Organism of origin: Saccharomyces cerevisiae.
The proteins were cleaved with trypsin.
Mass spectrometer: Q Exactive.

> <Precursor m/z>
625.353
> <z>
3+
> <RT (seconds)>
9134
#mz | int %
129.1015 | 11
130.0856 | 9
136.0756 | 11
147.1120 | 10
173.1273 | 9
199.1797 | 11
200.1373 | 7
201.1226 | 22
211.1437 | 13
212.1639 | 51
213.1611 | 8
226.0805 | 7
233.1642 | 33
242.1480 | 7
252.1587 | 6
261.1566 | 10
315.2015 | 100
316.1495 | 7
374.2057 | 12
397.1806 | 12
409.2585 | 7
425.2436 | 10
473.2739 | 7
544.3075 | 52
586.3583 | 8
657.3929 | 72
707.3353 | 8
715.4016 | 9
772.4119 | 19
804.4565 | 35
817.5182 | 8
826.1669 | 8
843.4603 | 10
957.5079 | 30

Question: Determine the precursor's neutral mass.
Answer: Take the m/z, subtract 1.00728, multiply what remains by 3, and you get 1873.037 Da.

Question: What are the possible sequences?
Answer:
1. IPYIVEGANLFITQPAK 0.99

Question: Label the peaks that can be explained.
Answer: y3 (315.20), y6 (657.39), y5 (544.31), y7 (804.46), internal-LF-CO (233.16), b9 (957.51), y2-NH3 (201.12), b7 (772.41), b2 (211.14), b3 (374.21), Y immonium (136.08), y1-H2O (129.10), b8 (843.46), y1 (147.11), internal-LF (261.16), y1-NH3 (130.09), b6 (715.40), b5 (586.36), internal-IV (213.16), y2-H2O (200.14), internal-PYIV (473.27)

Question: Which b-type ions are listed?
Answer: b2, b3, b5, b6, b7, b8 and b9.

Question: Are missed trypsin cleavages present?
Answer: No site was missed.

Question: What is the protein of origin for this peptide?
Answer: NAD-specific glutamate dehydrogenase (GDH2, P33327), residues 885 to 901.

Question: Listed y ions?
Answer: y1, y3, y5, y6 and y7.